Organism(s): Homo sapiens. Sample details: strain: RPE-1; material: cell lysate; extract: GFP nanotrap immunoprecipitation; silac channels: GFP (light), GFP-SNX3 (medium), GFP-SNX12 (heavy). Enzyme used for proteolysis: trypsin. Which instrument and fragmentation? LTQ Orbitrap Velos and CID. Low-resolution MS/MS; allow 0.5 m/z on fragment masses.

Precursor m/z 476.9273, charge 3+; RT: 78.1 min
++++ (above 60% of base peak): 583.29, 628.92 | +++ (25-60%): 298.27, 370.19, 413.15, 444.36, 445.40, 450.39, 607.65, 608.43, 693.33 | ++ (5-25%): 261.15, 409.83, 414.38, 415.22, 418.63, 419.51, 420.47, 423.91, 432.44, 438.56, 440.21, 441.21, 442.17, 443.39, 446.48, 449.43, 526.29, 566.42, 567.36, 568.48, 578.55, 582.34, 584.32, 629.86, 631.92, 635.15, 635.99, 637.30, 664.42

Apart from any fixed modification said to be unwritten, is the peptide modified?
Yes. Mods: oxidation on M3, a heavy SILAC label on K4 and a heavy SILAC label on R12.

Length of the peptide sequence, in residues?
The peptide has 12 residues.

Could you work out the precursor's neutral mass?
That works out to 1427.760 Da: (m/z − 1.00728) × 3.

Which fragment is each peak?
y2 298.27; y3 413.15; y4 526.29; y5 583.29; y10++ 628.92; y11++ 664.42; b7++ 423.91; b10++ 566.42; b8-H2O++ or y11+++ 443.39; y5 isotope 584.32

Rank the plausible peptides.
  TAM[+15.9949]K[+8.0142]YNLGLDLR[+10.0083] | confident

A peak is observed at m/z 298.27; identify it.
m/z 298.27 corresponds to y2, i.e. the last 2 residues (LR), charge 1+.

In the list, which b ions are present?
b7 and b10.